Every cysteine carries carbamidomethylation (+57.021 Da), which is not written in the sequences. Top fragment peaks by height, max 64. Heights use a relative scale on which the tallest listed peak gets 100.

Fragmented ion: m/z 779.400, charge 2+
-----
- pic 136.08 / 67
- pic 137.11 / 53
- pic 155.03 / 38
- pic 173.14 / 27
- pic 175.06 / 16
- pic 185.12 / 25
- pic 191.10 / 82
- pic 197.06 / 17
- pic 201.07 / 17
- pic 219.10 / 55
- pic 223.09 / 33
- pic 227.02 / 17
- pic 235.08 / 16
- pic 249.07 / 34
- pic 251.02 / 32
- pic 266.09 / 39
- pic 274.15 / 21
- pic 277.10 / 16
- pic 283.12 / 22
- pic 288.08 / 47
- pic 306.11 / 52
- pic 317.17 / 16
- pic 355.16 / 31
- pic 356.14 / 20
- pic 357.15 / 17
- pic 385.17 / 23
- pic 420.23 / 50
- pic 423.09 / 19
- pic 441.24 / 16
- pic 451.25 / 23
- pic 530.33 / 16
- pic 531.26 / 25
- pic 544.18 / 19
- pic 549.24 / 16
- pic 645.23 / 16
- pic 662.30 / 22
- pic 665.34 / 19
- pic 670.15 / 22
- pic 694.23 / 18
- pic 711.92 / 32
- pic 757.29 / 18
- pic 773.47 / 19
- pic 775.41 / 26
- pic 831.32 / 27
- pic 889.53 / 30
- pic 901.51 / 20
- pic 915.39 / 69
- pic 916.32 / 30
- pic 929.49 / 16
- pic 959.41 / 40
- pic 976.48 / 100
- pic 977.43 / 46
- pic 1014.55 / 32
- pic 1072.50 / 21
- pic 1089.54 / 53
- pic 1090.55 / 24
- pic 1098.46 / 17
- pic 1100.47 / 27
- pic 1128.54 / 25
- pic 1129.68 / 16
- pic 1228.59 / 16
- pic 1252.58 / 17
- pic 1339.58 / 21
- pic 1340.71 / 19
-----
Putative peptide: AFSYLSNLNQHQK(+8.01) - confident
Modified residues: a heavy SILAC label on K13; Calculated monoisotopic mass: 1556.7827 Da; Matched intensity: 48%; Bond coverage: 10 of 12; Source protein: Zinc finger protein 184 (ZNF184, Q99676); Position in protein: 510-522; Precursor neutral mass: 1556.785 Da
Peak assignments: [(155.03, "y1"), (283.12, "y2"), (420.23, "y3"), (662.30, "y5"), (775.41, "y6"), (889.53, "y7"), (976.48, "y8"), (1089.54, "y9"), (1252.58, "y10"), (1339.58, "y11"), (219.10, "b2"), (306.11, "b3"), (530.33, "y4-H2O"), (531.26, "y4-NH3"), (645.23, "y5-NH3"), (1072.50, "y9-NH3"), (201.07, "b2-H2O"), (288.08, "b3-H2O"), (451.25, "b4-H2O"), (191.10, "a2"), (441.24, "a4"), (136.08, "imm. Y"), (977.43, "y8 M+1"), (1090.55, "y9 M+1"), (1340.71, "y11 M+1")]

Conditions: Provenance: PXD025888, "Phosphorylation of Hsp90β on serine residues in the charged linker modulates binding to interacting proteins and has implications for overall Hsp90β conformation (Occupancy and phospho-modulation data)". The specimen is from Homo sapiens. Mass spectrometer: Orbitrap Fusion. Fragments were measured at unit resolution, so match them within 0.5 m/z.